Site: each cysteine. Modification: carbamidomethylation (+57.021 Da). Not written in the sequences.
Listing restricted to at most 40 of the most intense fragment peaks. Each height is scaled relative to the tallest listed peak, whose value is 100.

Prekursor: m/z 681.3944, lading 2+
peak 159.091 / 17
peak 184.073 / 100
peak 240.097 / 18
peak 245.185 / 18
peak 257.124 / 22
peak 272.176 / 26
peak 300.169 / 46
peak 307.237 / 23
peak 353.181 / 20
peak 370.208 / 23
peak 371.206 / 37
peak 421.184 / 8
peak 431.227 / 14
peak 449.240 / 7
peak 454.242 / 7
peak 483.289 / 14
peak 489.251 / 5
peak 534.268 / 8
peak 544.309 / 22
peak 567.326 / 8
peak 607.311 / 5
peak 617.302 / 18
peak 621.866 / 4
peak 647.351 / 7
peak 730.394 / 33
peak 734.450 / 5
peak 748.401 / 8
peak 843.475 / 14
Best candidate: LWAYLTIQQLL
Estimated probability: 99%
PTMs: none | Elemental formula: C67H104N14O16 | Precursor error: -0.9 ppm | Intensity explained: 49% | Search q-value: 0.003 | Termini: one end was not made by the enzyme
Peak annotations:
- 159.091: imm(W)
- 245.185: y2
- 272.176: a2
- 300.169: b2
- 370.208: internal-IQQ
- 371.206: b3
- 421.184: internal-WAY
- 449.240: internal-AYLT
- 483.289: y4-H2O
- 534.268: b4
- 647.351: b5
- 730.394: b6-H2O
- 748.401: b6
- 843.475: b7-H2O

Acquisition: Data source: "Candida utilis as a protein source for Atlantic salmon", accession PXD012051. The sample is from Salmo salar. Conditions of this sample: material: blood plasma. Proteins were cut into peptides with trypsin. Measurements were performed with Q Exactive as the instrument.